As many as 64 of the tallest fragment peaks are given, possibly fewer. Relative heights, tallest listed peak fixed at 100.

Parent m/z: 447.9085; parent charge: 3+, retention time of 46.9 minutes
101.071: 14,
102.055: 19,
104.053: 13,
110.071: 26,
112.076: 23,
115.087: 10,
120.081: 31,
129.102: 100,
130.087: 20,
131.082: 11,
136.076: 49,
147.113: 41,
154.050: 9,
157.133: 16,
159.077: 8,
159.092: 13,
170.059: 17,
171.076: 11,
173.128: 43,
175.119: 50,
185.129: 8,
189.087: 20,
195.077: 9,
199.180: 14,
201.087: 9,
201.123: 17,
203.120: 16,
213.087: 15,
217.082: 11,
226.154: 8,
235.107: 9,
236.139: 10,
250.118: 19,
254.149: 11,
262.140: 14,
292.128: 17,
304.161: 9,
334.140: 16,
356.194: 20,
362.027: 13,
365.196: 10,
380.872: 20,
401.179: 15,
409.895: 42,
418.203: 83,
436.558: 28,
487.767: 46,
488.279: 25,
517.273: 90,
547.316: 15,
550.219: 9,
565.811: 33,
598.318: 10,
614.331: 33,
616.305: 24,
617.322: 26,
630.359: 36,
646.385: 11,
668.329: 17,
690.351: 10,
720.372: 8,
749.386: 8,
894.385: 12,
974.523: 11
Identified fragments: 175.119 (y1 +R); 304.161 (y2 +E); 418.203 (y3 +N); 517.273 (y4 +V); 630.359 (y5 +L); 974.523 (y8 +TDK); 487.767 (y8++); 565.811 (y9++ +K[+27.9949]); 614.331 (y10++ +P); 409.895 (y10+++); 401.179 (y3-NH3); 195.077 (b2-NH3); 598.318 (internal PK[+27.9949]TDK); 102.055 (imm. E)
Proposed peptides:
#1 NPK[+27.9949]TDKLVNER (90%)
Modified residues: formylation on K3; Calculated monoisotopic mass: 1340.7048 Da; Mass error: -0.9 ppm; Explained intensity: 34%; Source protein: Sodium/potassium-transporting ATPase subunit alpha-1 (Atp1a1, Q8VDN2); Protein positions: 838-848; Organism: Mus musculus; Neutral mass: 1340.704 Da; Residues whose order the peaks leave open: T4-K6

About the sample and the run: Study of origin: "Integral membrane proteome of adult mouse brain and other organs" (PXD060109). In terms of species, the sample is from Mus musculus. Sample conditions: genotype: wild type; material: intestine; extract: integral membrane fraction (carbonate-extracted); time: adult. Enzyme used for proteolysis: trypsin.